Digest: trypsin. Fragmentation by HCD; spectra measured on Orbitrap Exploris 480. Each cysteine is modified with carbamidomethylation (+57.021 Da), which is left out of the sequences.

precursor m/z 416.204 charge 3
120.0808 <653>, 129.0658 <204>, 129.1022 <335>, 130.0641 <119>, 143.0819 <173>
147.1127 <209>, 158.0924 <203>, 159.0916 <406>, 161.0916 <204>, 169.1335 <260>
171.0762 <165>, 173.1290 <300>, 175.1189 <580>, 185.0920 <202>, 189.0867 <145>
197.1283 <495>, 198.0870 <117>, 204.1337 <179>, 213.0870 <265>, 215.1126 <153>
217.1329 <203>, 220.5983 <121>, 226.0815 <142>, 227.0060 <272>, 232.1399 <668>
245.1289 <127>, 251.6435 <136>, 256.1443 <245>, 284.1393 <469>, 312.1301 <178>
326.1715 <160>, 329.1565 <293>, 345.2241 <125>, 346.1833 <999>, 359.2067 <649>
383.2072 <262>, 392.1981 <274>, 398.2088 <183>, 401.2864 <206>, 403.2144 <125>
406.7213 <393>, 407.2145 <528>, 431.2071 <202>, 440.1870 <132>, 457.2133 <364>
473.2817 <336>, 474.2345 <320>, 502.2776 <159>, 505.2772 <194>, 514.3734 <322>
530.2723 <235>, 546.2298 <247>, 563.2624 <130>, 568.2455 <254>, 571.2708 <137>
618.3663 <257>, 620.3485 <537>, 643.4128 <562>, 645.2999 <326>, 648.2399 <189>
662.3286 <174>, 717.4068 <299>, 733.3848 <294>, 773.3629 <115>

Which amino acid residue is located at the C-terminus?
Arginine, written R.

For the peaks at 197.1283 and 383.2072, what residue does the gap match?
The spacing of 186.0789 matches tryptophan (W), whose residue mass is 186.0793.

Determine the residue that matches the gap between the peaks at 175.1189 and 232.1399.
Between the peaks lies a gap of 57.0210, matching glycine (G), for which the residue mass is 57.0215.

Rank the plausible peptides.
VPWFDQQNGR
Estimated probability: 99%

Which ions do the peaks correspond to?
[(175.1189, "y1"), (232.1399, "y2"), (346.1833, "y3"), (197.1283, "b2"), (383.2072, "b3"), (530.2723, "b4"), (645.2999, "b5"), (773.3629, "b6"), (158.0924, "y1-NH3"), (215.1126, "y2-NH3"), (329.1565, "y3-NH3"), (457.2133, "y4-NH3"), (169.1335, "a2"), (502.2776, "a4"), (431.2071, "int. PWF"), (546.2298, "int. PWFD"), (120.0808, "Imm-F"), (159.0916, "Imm-W")]